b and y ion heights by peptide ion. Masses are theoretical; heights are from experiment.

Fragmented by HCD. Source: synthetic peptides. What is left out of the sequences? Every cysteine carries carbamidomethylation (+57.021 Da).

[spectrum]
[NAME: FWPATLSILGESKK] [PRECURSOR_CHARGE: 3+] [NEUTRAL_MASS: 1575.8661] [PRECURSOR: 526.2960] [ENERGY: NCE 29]
  622.366  1000 y(12)^2+
  334.155  220 b(2)
  548.304  170 y(5)
  661.388  150 y(6)
  861.504  150 y(8)
  1075.636  100 y(10)
  538.322  60 y(10)^2+
  974.588  60 y(9)
  774.472  50 y(7)
  147.113  40 y(1)
  362.240  40 y(3)
  715.406  40 y(13)^2+
  1146.673  40 y(11)
  331.198  30 y(6)^2+
  573.840  30 y(11)^2+
  275.208  10 y(2)
  491.282  10 y(4)
  716.377  10 b(6)
  803.409  10 b(7)

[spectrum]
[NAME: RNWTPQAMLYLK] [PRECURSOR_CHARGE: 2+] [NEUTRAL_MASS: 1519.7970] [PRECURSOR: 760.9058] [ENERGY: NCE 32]
  1098.551  1000 b(9)
  985.467  990 b(8)
  427.717  910 b(7)^2+
  1261.615  800 b(10)
  854.427  740 b(7)
  260.197  670 y(2)
  147.113  640 y(1)
  423.260  470 y(3)
  493.237  450 b(8)^2+
  558.278  320 b(4)
  1374.699  300 b(11)
  549.779  280 b(9)^2+
  392.198  210 b(6)^2+
  783.390  200 b(6)
  963.533  160 y(8)
  536.344  150 y(4)
  667.385  80 y(5)
  631.311  70 b(10)^2+
  738.422  60 y(6)
  271.151  40 b(2)
  457.231  40 b(3)
  1064.581  40 y(9)
  1364.703  30 y(11)
  687.853  20 b(11)^2+
  1250.660  20 y(10)

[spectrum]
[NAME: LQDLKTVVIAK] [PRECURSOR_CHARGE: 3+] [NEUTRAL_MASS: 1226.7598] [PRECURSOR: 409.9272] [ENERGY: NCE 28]
  630.419  1000 y(6)
  218.150  762 y(2)
  430.302  619 y(4)
  493.816  603 y(9)^2+
  557.845  603 y(10)^2+
  147.113  540 y(1)
  357.177  508 b(3)
  331.234  444 y(3)
  242.150  381 b(2)
  436.302  381 y(8)^2+
  529.371  302 y(5)
  758.513  302 y(7)
  379.760  238 y(7)^2+
  699.404  111 b(6)
  897.540  111 b(8)
  871.598  95 y(8)
  798.472  79 b(7)
  470.261  63 b(4)
  986.624  48 y(9)
  215.655  32 y(4)^2+
  350.205  32 b(6)^2+
  598.356  32 b(5)
  315.713  16 y(6)^2+

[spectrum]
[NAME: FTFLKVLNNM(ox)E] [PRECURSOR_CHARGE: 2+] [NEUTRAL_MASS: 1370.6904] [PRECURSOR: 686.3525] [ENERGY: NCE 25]
  249.123  1000 b(2)
  523.182  850 y(4)
  849.523  740 b(7)
  295.096  730 y(2)
  409.139  580 y(3)
  1123.582  580 y(9)
  612.826  530 b(10)^2+
  863.429  520 y(7)
  736.439  450 b(6)
  396.192  420 b(3)
  976.513  370 y(8)
  539.308  360 b(9)^2+
  509.276  340 b(4)
  963.566  280 b(8)
  636.266  270 y(5)
  562.294  250 y(9)^2+
  735.334  220 y(6)
  637.371  180 b(5)
  1077.609  180 b(9)
  148.060  120 y(1)
  1224.629  100 y(10)
  488.760  60 y(8)^2+
  482.287  50 b(8)^2+

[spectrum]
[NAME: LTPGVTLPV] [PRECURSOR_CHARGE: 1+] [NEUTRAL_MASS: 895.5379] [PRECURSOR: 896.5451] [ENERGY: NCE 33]
  468.282  1000 b(5)
  215.139  979 y(2)
  682.413  351 y(7)
  328.223  223 y(3)
  569.329  213 b(6)
  369.213  128 b(4)
  429.271  96 y(4)
  312.192  21 b(3)